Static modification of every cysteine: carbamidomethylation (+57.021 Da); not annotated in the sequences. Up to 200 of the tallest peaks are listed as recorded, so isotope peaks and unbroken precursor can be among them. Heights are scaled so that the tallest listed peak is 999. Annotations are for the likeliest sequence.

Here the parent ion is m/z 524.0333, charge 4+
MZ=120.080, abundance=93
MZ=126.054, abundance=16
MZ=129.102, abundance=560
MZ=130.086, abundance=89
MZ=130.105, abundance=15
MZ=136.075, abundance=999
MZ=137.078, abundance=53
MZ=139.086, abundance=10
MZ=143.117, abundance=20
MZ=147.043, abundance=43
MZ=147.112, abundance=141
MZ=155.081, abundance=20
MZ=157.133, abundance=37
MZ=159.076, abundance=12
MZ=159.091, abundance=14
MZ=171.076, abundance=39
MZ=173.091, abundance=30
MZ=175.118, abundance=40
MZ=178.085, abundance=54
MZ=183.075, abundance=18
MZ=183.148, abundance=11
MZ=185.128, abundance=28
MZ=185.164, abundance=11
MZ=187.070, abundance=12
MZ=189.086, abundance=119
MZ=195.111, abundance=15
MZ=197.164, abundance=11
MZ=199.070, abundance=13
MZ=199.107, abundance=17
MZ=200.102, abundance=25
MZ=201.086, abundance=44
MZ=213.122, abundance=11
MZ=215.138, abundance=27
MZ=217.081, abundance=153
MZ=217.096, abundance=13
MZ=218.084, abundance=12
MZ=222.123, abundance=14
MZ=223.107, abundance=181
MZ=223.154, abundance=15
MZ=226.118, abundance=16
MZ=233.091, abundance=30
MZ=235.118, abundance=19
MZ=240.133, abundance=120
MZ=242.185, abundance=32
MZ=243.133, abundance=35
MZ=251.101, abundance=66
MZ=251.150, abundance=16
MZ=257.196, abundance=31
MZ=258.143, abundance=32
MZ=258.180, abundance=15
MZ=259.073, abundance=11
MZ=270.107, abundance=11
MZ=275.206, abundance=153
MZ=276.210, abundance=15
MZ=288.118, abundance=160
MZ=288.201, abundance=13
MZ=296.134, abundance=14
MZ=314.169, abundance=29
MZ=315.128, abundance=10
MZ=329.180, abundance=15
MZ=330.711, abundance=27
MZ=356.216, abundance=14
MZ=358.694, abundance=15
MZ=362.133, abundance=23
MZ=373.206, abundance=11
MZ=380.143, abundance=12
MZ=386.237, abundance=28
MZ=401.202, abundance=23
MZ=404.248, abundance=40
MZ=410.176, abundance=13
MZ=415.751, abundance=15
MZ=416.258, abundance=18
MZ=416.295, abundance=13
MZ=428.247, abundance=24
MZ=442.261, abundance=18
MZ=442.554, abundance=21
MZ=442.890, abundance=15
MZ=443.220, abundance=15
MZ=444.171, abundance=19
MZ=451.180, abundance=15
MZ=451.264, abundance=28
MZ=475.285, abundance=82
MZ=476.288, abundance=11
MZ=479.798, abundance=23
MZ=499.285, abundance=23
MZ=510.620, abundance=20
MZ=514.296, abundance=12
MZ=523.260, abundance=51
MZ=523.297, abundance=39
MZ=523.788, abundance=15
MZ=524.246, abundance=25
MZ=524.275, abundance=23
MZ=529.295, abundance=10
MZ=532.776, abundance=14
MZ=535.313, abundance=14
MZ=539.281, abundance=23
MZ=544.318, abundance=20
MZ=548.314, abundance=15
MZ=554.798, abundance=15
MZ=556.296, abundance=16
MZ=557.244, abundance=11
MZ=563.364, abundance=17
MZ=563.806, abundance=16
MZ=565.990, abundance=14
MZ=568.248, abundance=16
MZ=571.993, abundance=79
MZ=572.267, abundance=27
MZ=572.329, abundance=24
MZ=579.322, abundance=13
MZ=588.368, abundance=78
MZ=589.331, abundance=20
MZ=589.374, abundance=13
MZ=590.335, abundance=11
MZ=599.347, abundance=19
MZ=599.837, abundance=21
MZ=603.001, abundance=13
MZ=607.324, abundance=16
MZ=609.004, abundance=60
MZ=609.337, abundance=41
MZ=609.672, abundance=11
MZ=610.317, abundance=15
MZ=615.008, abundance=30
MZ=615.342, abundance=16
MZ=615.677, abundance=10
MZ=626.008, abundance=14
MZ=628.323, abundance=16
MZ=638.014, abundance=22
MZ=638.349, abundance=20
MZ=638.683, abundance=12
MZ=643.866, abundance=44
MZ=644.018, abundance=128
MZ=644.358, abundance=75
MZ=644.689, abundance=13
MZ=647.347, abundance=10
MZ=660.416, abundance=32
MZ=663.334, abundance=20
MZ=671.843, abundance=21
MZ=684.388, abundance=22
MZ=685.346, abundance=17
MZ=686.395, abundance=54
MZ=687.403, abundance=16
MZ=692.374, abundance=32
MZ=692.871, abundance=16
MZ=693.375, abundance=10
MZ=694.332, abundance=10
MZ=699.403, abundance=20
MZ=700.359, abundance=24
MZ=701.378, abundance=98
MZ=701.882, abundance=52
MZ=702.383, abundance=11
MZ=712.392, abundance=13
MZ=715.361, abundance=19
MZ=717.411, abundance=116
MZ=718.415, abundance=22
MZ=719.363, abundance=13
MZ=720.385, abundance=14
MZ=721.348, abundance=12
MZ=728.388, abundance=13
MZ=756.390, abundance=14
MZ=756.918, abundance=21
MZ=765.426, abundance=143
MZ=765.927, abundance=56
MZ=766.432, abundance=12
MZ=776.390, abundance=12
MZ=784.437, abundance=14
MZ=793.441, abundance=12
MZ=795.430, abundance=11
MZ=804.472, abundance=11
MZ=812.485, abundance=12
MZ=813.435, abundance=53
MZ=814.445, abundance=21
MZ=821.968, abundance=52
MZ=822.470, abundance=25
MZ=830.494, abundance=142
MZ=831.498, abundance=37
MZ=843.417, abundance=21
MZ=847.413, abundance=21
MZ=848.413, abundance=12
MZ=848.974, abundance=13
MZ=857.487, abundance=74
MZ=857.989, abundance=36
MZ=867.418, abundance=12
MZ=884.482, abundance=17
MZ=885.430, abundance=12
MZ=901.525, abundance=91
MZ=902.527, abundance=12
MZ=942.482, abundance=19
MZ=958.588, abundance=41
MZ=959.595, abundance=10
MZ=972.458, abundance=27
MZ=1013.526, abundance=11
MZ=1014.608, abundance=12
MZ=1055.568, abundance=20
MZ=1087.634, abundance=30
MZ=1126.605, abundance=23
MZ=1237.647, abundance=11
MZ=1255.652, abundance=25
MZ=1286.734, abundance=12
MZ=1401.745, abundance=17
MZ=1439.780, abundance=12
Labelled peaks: y1-H2O at 129.102, y1-NH3 at 130.086, y1-H2O 13C at 130.105, imm(Y) at 136.075, imm(Y) 13C at 137.078, y1 at 147.112, AL-CO internal at 157.133, DA-CO internal at 159.076, EA-CO internal at 173.091, EA-H2O internal at 183.075, AL internal at 185.128, DA internal at 187.070, SE-CO internal at 189.086, SE-H2O internal at 199.070, AQ internal at 200.102, EA internal at 201.086, LE-CO internal at 215.138, SE internal at 217.081, SE internal 13C at 218.084, a2 at 223.107, b2-H2O at 233.091, EK-H2O internal at 240.133, LK internal at 242.185, LE internal at 243.133, b2 at 251.101, y2-H2O at 257.196, EK internal at 258.143, y2-NH3 at 258.180, SEA-H2O internal at 270.107, y2 at 275.206, y2 13C at 276.210, SEA internal at 288.118, EAL internal at 314.169, DAQ internal at 315.128, AEK internal at 329.180, LEL internal at 356.216, b3-H2O at 362.133, b3 at 380.143, y3-H2O at 386.237, SEAL internal at 401.202, y3 at 404.248, y7²⁺ at 415.751, ALKD internal at 428.247, EALK internal at 442.261, KDAQ internal at 443.220, DAQE internal at 444.171, b4 at 451.180, y4 at 475.285, y4 13C at 476.288, y8²⁺ at 479.798, QEKL internal at 499.285, y13³⁺ at 510.620, y9-H2O²⁺ at 535.313, y9²⁺ at 544.318, y14³⁺ at 548.314, y15³⁺ at 571.993, y15³⁺ 13C at 572.329, y5 at 588.368, y5 13C at 589.374, y10-H2O²⁺ at 599.347, y10-NH3²⁺ at 599.837, y16³⁺ at 615.008, y16³⁺ 13C at 615.342, y16³⁺ 13C2 at 615.677, y11²⁺ at 643.866, y17³⁺ at 644.018, y17³⁺ 13C at 644.358, y17³⁺ 13C2 at 644.689, y12-H2O²⁺ at 692.374, y12-H2O²⁺ 13C at 692.871, y12-H2O²⁺ 13C2 at 693.375, y6-H2O at 699.403, y12²⁺ at 701.378, y12²⁺ 13C at 701.882, y12²⁺ 13C2 at 702.383, y6 at 717.411, y6 13C at 718.415, y13-NH3²⁺ at 756.918, y13²⁺ at 765.426, y13²⁺ 13C at 765.927, y13²⁺ 13C2 at 766.432, y7-H2O at 812.485, y14²⁺ at 821.968, y14²⁺ 13C at 822.470, y7 at 830.494, y7 13C at 831.498, y15-NH3²⁺ at 848.974, y15²⁺ at 857.487, y15²⁺ 13C at 857.989, y8 at 958.588, y8 13C at 959.595, y9 at 1087.634, y11 at 1286.734, y12 at 1401.745
Proposed peptides:
1. YSEALKDAQEKLELAEKK	99%
PTMs: none | Theoretical neutral mass: 2092.1052 Da | Precursor mass error: -0.5 ppm | Bonds covered: 16 of 17 | Measured neutral mass: 2092.104 Da | Order not shown by the fragments: A8-Q9

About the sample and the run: Derived from Homo sapiens. Experimental condition: clinical group: histologically normal; time: fetal; material: heart; extract: basic reversed-phase peptide fractionation; method: basic reversed-phase fractionation, LTQ Orbitrap Elite; fraction: 18. Peptides were generated by digestion with trypsin. Fragmentation technique: HCD.